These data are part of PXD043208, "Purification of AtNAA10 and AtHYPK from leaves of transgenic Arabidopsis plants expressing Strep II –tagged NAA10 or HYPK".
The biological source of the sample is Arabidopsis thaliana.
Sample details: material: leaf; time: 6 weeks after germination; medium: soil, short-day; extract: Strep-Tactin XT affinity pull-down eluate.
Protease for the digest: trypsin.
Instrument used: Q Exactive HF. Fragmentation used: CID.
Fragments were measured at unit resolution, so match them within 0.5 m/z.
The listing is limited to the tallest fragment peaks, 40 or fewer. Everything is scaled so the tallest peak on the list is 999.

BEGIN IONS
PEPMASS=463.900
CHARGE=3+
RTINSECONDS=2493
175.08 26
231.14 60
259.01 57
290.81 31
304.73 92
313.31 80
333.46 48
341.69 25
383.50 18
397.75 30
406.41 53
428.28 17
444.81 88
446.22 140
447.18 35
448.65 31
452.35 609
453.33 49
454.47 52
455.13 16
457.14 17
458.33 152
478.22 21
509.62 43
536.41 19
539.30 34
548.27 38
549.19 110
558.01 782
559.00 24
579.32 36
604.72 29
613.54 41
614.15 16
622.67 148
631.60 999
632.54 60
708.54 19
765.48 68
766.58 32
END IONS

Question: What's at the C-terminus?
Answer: K, lysine.

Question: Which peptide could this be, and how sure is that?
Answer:
* KFPDHGETLSMK 0.99

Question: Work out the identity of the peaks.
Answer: 478.22 [y(4)]; 579.32 [y(5) +T]; 765.48 [y(7) +GE]; 558.01 [y(10)++ +PDH]; 631.60 [y(11)++ +F]; 313.31 [b(5)++]; 341.69 [b(6)++ +G]; 406.41 [b(7)++ +E]; 549.19 [y(10)-H2O++ or y(10)-NH3++]; 622.67 [b(11)++ or y(11)-H2O++]; 458.33 [precursor-H2O+++]; 766.58 [y(7) 13C]

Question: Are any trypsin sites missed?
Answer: Yes, 1: after K1.

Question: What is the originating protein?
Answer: N-terminal acetyltransferase A complex auxiliary subunit NAA15 (NAA15, Q8VZM1), residues 38 to 49.

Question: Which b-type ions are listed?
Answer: b5, b6 and b7.

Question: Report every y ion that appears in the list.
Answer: y4, y5, y7, y10 and y11.